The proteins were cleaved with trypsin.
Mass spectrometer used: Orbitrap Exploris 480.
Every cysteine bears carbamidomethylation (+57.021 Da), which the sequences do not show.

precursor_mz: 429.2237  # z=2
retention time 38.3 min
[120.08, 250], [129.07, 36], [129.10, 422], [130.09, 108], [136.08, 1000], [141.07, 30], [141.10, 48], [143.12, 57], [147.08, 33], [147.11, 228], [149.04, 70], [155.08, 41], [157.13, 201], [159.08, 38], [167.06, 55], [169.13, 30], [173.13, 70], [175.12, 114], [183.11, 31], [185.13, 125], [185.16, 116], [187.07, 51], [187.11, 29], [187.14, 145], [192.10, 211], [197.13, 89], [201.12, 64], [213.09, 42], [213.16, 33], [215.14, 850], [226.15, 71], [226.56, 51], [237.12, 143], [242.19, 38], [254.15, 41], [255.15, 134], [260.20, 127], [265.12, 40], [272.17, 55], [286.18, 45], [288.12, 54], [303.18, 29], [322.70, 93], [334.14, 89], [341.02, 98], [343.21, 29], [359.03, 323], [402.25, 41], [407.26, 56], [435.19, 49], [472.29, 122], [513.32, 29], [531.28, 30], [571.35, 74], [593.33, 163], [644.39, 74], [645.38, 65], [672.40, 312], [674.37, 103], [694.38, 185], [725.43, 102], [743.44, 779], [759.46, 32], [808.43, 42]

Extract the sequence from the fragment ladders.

The neutral mass calculated from the precursor m/z 429.2237 and charge 2+ is 856.433 Da.

Series: y; read from: C-terminus; start: water plus a proton (19.018):
y1 147.11: +128.09 = K
y2 260.20: +113.09 = L/I
y3 407.26: +147.06 = F
y? 593.33: +186.07 = a gap that may be W, or A + D, or E + G (this step gives no order)
y? 694.38: +101.05 = T
Step from the last y ion to MH+: 163.06 = Y

So far the sequence reads YT<186.07>FLK, with masses in place of the unread parts. Leu and Ile weigh the same, so both are written L.

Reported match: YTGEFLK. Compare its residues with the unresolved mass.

GE accounts for the 186.07 gap (calc. 186.064).
Peptide mass: 856.433 Da (calculated).

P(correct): 0.98
Ion assignments: [(136.08, "Y immonium"), (129.10, "y1-H2O"), (120.08, "F immonium"), (147.11, "y1"), (694.38, "y6"), (593.33, "y5"), (237.12, "a2"), (260.20, "y2"), (130.09, "y1-NH3"), (334.14, "int. GEF"), (407.26, "y3"), (288.12, "int. TGE"), (435.19, "int. TGEF"), (265.12, "b2"), (242.19, "y2-H2O")]